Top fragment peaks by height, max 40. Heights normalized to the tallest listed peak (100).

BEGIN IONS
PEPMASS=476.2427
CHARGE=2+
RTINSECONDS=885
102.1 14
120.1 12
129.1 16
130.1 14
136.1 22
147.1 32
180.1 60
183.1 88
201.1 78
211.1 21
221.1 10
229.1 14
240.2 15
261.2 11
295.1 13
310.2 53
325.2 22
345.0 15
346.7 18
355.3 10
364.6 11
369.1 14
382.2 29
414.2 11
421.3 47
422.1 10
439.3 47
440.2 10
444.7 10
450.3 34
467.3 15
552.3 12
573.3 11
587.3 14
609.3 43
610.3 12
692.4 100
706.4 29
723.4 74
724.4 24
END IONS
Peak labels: y1 +K 147.1, y2 +Y 310.2, y3 +E 439.3, y4 +I 552.3, y5 +G 609.3, y6 +N 723.4, b2 +EV 229.1, y1-H2O 129.1, y3-H2O 421.3, y6-NH3 706.4, b2-H2O 211.1, b3-H2O 325.2, b4-H2O 382.2, a1 102.1, a2 201.1, prec-H2O²⁺ 467.3, imm Y 136.1, y3-H2O iso1 422.1, y3 iso1 440.2, y5 iso1 610.3, y6 iso1 724.4
Candidate: EVNGIEYK
Confidence: 0.99
Could also be: none found
Modifications: none; Monoisotopic mass: 950.4709 Da; Precursor mass error: -0.1 ppm; Explained intensity: 57%; Cleavages seen: 6 of 7; Protein match: Propeptide PepSY amd peptidase M4 (Ccel_1339, B8I195)

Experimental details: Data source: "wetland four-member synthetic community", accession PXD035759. The sample: organism: Ruminiclostridium cellulolyticum + Desulfovibrio vulgaris + Methanospirillum hungatei + Methanosaeta concilii; strain: H10 + Hildenborough + JF-1 + GP6; material: cells (quad-culture cell pellet); medium: modified VM medium with 10 g/L cellulose. Enzymatic digestion was performed using trypsin. Fragment spectra were generated by HCD and measured on LTQ Orbitrap Elite. Fragments were measured at unit resolution, so match them within 0.5 m/z.